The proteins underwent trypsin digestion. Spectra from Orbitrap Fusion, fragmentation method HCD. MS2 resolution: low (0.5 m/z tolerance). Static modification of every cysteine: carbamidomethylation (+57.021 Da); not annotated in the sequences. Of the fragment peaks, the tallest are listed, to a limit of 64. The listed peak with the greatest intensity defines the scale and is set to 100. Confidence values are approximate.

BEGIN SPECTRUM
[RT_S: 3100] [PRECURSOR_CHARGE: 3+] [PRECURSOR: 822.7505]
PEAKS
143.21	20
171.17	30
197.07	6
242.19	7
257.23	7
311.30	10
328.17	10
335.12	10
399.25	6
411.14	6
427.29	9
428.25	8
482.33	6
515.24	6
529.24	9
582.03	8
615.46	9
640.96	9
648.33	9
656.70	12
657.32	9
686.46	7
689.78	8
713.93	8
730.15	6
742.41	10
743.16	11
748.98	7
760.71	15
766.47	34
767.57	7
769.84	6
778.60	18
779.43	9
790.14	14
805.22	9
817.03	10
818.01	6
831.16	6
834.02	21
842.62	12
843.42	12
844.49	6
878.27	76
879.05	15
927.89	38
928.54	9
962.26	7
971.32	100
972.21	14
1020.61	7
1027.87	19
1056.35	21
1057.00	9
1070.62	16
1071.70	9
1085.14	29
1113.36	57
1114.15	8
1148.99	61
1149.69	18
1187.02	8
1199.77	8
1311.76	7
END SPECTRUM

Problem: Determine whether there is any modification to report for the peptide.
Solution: Negative.

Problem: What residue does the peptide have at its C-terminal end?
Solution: R, that is, arginine.

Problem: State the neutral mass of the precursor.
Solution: Neutral mass: 2465.230 Da; formula: (m/z − 1.00728) × 3.

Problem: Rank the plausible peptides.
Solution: VAAGGGLSVAQEDIKVEGHAIECR
Confidence: confident

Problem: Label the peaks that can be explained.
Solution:
335.12 y_2
648.33 y_5
1070.62 y_9
1311.76 y_11
656.70 y_11²⁺
713.93 y_12²⁺
778.60 y_13²⁺
878.27 y_15²⁺
927.89 y_16²⁺
1027.87 y_18²⁺
1056.35 y_19²⁺
1113.36 y_21²⁺
1148.99 y_22²⁺
766.47 y_22³⁺
790.14 y_23³⁺
171.17 b_2
242.19 b_3
962.26 y_17-H2O²⁺
143.21 a_2
328.17 a_5
842.62 y_14²⁺ or y_7
971.32 y_17²⁺ or y_8
817.03 precursor-H2O³⁺
1071.70 y_9 iso1